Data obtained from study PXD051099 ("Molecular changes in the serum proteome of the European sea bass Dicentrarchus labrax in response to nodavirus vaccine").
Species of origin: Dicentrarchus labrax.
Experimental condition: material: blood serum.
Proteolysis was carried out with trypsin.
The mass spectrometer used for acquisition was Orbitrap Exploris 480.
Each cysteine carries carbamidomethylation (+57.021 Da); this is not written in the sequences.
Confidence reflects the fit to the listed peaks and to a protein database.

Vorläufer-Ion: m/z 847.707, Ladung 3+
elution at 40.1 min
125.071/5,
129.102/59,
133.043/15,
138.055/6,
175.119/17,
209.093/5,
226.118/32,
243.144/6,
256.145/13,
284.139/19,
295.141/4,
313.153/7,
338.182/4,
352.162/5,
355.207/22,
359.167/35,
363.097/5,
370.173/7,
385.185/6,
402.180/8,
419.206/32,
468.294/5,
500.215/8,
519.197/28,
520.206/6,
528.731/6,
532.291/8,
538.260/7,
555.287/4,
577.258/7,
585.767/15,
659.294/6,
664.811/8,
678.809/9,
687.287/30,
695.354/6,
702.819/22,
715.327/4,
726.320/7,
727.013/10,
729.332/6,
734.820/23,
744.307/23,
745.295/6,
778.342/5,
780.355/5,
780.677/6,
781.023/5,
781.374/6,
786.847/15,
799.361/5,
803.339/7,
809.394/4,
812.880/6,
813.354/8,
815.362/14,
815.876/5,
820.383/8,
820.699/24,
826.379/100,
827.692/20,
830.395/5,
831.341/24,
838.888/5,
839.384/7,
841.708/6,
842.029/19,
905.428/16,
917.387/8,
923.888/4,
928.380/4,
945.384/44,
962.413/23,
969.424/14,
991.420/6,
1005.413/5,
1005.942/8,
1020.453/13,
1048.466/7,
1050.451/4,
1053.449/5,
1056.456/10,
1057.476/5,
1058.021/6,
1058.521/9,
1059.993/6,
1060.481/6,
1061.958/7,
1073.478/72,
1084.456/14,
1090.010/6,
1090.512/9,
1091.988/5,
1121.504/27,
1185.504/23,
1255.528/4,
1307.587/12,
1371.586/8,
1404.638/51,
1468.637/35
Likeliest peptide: RSDCPAGSNKPWTDCNYLPM(ox)R
ID confidence: high, 99%
Modifications: oxidation on M20 | Formula: C105H161N33O35S3 | Calculated mass: 2540.0995 Da | Intensity explained: 71% | Backbone bonds with an ion: 16 of 20 | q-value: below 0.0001 | Protein's organism: Dicentrarchus labrax | Measured neutral mass: 2540.099 Da
Peaks accounted for: 133.04 -> Imm-C(cam), 175.12 -> y(1), 226.12 -> internal PAG, 243.14 -> internal NK, 256.15 -> internal PW-CO, 284.14 -> internal PW, 313.15 -> internal PAGS, 355.21 -> y(3)-CH4SO, 359.17 -> b(3), 363.10 -> internal SDC, 385.19 -> internal PWT, 402.18 -> y(3)-NH3, 419.21 -> y(3), 468.29 -> y(4)-CH4SO, 500.22 -> internal PWTD, 519.20 -> b(4), 528.73 -> b(10)-NH3^2, 532.29 -> y(4), 555.29 -> internal PAGSNK, 577.26 -> b(11)-NH3^2, 585.77 -> b(11)^2, 659.29 -> a(6), 678.81 -> b(12)^2, 687.29 -> b(6), 695.35 -> y(5), 702.82 -> y(11)-CH4SO^2, 729.33 -> b(13)^2, 734.82 -> y(11)^2, 744.31 -> b(7), 786.85 -> b(14)^2, 809.39 -> y(6), 826.38 -> precursor-CH4SO^3, 831.34 -> b(8), 841.71 -> precursor-H2O^3, 842.03 -> precursor-NH3^3, 905.43 -> y(7)-CH4SO, 917.39 -> a(9), 923.89 -> b(16)^2, 945.38 -> b(9), 969.42 -> y(7), 1005.41 -> b(17)^2, 1020.45 -> y(8)-CH4SO, 1053.45 -> b(18)-NH3^2, 1056.46 -> b(10)-NH3, 1061.96 -> b(18)^2, 1073.48 -> b(10), 1084.46 -> y(8), 1121.50 -> y(9)-CH4SO, 1185.50 -> y(9), 1307.59 -> y(10)-CH4SO, 1371.59 -> y(10), 1404.64 -> y(11)-CH4SO, 1468.64 -> y(11)